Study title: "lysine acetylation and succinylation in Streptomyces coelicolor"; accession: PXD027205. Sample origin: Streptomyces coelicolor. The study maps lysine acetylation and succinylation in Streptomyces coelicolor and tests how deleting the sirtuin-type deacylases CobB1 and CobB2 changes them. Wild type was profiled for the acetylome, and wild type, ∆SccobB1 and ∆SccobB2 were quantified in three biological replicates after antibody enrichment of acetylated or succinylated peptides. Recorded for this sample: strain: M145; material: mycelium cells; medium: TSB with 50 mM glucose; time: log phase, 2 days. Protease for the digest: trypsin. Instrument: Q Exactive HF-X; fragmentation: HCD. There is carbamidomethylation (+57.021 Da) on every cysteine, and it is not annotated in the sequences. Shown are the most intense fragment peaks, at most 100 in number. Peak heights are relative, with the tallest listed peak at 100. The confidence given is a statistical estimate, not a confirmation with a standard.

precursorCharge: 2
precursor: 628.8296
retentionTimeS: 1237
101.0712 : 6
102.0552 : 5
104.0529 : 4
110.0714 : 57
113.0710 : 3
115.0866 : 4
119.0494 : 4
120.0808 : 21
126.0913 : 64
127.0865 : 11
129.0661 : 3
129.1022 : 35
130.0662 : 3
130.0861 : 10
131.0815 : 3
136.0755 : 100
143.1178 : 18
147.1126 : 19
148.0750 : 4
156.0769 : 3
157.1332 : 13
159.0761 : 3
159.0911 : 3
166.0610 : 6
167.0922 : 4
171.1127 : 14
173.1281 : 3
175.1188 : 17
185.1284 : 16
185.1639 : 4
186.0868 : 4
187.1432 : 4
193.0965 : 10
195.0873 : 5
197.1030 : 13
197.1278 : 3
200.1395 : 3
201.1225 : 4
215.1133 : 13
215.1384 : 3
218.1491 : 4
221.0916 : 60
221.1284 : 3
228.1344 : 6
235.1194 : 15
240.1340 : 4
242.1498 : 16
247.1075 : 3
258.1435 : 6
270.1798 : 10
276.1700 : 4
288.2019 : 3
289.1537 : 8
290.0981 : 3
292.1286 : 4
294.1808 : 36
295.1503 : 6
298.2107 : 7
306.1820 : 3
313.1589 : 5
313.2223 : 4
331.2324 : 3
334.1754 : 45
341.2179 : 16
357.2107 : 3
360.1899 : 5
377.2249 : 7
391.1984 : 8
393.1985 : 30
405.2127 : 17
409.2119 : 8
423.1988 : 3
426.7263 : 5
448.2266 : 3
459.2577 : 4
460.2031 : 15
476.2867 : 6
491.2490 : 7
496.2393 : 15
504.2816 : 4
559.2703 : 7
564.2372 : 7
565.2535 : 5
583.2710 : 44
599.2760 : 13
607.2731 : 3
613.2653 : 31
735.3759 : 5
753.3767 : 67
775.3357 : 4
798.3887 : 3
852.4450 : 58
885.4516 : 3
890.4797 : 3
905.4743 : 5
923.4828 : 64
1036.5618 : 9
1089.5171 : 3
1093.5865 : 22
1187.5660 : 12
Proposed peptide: YGLAVK(+42.01)SSDFK
Conf.: almost certain, 99%
Molecular formula: C58H89N13O18; Calculated mass: 1255.6449 Da; Precursor mass error: -0.2 ppm; Cleavages seen: 10 of 10; Protein: UPF0182 protein SCO5204 (SCO5204, Q9FCI4); Protein positions: 240-250; Organism: Streptomyces coelicolor; Neutral mass: 1255.645 Da; Order not fixed by the main ion series: none
Annotation:
120.0808	imm(F)
126.0913	imm(K(ac)-NH3)
129.1022	y1-H2O
130.0861	y1-NH3
136.0755	imm(Y)
143.1178	imm(K(ac))
147.1126	y1
157.1332	internal LA-CO
171.1127	internal GL
185.1284	internal LA
193.0965	a2
221.0916	b2
240.1340	internal K(+42.01)S-H2O
242.1498	internal GLA
258.1435	internal K(+42.01)S
270.1798	internal VK(+42.01)
276.1700	y2-H2O
290.0981	internal SSD
294.1808	y2
306.1820	a3
334.1754	b3
341.2179	internal AVK(+42.01)
357.2107	internal VK(+42.01)S
391.1984	y3-H2O
405.2127	b4
409.2119	y3
426.7263	y7^2
460.2031	internal K(+42.01)SSD
476.2867	a5
496.2393	y4
504.2816	b5
583.2710	y5
753.3767	y6
852.4450	y7
905.4743	y8-H2O
923.4828	y8
1036.5618	y9
1093.5865	y10